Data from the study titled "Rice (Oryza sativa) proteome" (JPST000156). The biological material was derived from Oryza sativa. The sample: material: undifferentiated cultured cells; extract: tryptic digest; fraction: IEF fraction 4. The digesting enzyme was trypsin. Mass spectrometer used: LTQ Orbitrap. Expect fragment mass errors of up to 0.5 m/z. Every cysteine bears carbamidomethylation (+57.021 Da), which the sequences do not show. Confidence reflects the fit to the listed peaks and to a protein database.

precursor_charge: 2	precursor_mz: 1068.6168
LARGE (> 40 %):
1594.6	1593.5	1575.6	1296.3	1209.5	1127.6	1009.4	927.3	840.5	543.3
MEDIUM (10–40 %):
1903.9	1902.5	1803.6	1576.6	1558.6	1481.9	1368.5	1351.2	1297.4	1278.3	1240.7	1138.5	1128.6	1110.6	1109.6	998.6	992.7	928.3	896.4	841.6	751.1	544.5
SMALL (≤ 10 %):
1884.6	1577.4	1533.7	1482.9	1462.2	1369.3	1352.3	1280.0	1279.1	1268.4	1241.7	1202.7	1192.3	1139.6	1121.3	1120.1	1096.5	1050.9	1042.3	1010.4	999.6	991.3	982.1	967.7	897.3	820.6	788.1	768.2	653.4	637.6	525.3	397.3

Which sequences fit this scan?
LGGINSLLQIEASPSIPLVSK - 0.99

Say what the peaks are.
m/z 543.3: y5
m/z 751.1: b8-NH3
m/z 768.2: b8
m/z 840.5: y8
m/z 841.6: y8 isotope
m/z 896.4: b9
m/z 897.3: b9 isotope
m/z 927.3: y9
m/z 928.3: y9 isotope
m/z 991.3: b10-H2O
m/z 998.6: y10
m/z 999.6: y10 isotope
m/z 1009.4: b10
m/z 1010.4: b10 isotope
m/z 1110.6: y11-NH3 or a11
m/z 1127.6: y11
m/z 1128.6: y11 isotope
m/z 1138.5: b11
m/z 1139.6: b11 isotope
m/z 1192.3: b12-NH3
m/z 1209.5: b12
m/z 1240.7: y12
m/z 1241.7: y12 isotope
m/z 1268.4: a13
m/z 1296.3: b13
m/z 1297.4: b13 isotope
m/z 1368.5: y13
m/z 1481.9: y14
m/z 1482.9: y14 isotope
m/z 1575.6: b16-H2O
m/z 1576.6: b16-H2O isotope
m/z 1593.5: b16

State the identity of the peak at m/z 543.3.
The peak at m/z 543.3 is the ion y5, which here means the last 5 residues (PLVSK), charge 1+.

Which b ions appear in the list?
b8, b9, b10, b11, b12, b13 and b16.

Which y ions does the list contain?
y5, y8, y9, y10, y11, y12, y13 and y14.

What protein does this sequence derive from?
Protein argonaute 4B (AGO4B, Q0JF58), residues 618 to 638; number of other genes with the same peptide: 1.